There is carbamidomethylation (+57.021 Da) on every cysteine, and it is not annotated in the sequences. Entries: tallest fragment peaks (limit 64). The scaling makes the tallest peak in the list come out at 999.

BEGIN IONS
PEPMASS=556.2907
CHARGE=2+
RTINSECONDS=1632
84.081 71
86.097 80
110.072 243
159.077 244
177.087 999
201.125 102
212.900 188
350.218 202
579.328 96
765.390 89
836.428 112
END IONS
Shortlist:
1. LVHSAAEGAVTG - 90%
Elemental formula: C47H78N14O17
Calculated mass: 1110.5669 Da
Precursor error: -0.1 ppm
Backbone bonds with an ion: 5 of 11
Neutral mass: 1110.567 Da
Residues the ladder does not order: L1-H3, S4-A6, E7-G8, T11-G12
Marked peaks:
* 177.09 = y2
* 350.22 = b3
* 579.33 = b6
* 765.39 = b8
* 836.43 = b9
* 159.08 = y2-H2O
* 201.13 = VT internal
* 86.10 = immonium L/I
* 110.07 = immonium H

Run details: The biological source of the sample is Microbacterium sp. LEw-1055. Conditions of this sample: strain: Viu22. Proteins were cut into peptides with trypsin. The mass spectrometer was Q Exactive HF.